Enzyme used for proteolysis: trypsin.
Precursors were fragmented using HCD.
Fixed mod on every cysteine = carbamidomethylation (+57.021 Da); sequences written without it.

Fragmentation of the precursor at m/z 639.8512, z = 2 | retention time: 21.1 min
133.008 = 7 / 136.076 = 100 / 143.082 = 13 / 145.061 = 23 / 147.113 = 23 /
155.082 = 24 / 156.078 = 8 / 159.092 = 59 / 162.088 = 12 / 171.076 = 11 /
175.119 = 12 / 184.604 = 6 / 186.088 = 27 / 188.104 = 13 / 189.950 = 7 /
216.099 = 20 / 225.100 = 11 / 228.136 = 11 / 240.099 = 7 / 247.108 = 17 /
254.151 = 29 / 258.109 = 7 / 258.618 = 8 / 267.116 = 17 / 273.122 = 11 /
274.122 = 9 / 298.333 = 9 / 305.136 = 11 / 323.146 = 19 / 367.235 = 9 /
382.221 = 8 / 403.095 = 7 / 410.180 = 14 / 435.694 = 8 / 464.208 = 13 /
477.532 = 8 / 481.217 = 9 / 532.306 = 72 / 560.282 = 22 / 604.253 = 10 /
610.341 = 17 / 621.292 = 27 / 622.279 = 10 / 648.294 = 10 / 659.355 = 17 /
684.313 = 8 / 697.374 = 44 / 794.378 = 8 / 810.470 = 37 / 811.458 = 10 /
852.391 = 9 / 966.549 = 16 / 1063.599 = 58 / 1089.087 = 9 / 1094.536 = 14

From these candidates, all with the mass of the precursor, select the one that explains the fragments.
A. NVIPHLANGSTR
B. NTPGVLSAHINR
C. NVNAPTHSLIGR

Answer: B
Matched b and y ions: 1 for A, 8 for B and 1 for C.

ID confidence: 99%
Labelled peaks:
y1 175.119
a2 188.104
b2 216.099
int. PGV 254.151
int. PGVL 367.235
y10²⁺ 532.306
y5 610.341
y6 697.374
y7 810.470
y9 966.549
y10 1063.599